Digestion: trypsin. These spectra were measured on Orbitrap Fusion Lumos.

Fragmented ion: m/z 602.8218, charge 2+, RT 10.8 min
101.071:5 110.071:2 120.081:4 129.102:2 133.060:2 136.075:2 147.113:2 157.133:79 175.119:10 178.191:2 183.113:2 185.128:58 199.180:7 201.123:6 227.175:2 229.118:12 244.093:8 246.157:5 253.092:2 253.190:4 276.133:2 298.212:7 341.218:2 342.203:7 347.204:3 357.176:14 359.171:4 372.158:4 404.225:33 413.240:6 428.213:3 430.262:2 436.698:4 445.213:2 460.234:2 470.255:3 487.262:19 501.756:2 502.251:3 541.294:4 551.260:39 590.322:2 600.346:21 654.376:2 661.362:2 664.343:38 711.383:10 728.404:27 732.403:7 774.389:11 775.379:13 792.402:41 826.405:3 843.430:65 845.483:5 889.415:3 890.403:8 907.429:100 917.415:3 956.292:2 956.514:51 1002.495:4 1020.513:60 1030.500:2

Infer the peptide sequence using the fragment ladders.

A precursor at m/z 602.8218 with charge 2+ means a neutral mass of 1203.629 Da.

Take water plus a proton (19.018) as the start and read the y series from the C-terminus:
y1 175.119: +156.101 = R
y2 246.157: +71.038 = A
y3 347.204: +101.047 = T
y4 404.225: +57.021 = G
y5 551.260: +147.035 = M(+15.99)
y6 664.343: +113.083 = L/I
y7 792.402: +128.059 = Q
y8 907.429: +115.027 = D
y9 1020.513: +113.084 = L/I
MH+ minus the last y ion: 184.12 = a mass that would fit A + L/I

b series, read from the N-terminus, starting from a proton (1.007):
b2 185.128: +184.121 = a mass that would fit A + L/I
b3 298.212: +113.084 = L/I
b4 413.240: +115.028 = D
b5 541.294: +128.054 = Q
b6 654.376: +113.082 = L/I

Together the steps give (184.121 Da)LDQLM[Oxidation]GTAR, with each open stretch written as its mass. Any L could be I.

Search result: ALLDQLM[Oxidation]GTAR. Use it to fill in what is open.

- AL: calculated 184.121, observed 184.121
Peptide mass: 1203.628 Da (calculated).

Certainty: 99%
Annotation: Imm-Q 101.07; a2 157.13; y1 175.12; b2 185.13; LL-CO internal 199.18; LD-CO internal 201.12; LL internal 227.18; LD internal 229.12; DQ internal 244.09; y2 246.16; y5^2+ 276.13; b3 298.21; LLD internal 342.20; y3 347.20; LDQ internal 357.18; y4 404.23; b4 413.24; y8-H2O^2+ 445.21; y5-CH4SO 487.26; y9-H2O^2+ 501.76; y9-NH3^2+ 502.25; b5 541.29; y5 551.26; y6-CH4SO 600.35; b6 654.38; y6 664.34; y7-CH4SO 728.40; y7-H2O 774.39; y7-NH3 775.38; y7 792.40; y8-CH4SO 843.43; y8-H2O 889.42; y8-NH3 890.40; y8 907.43; y9-CH4SO 956.51; y9-H2O 1002.50; y9 1020.51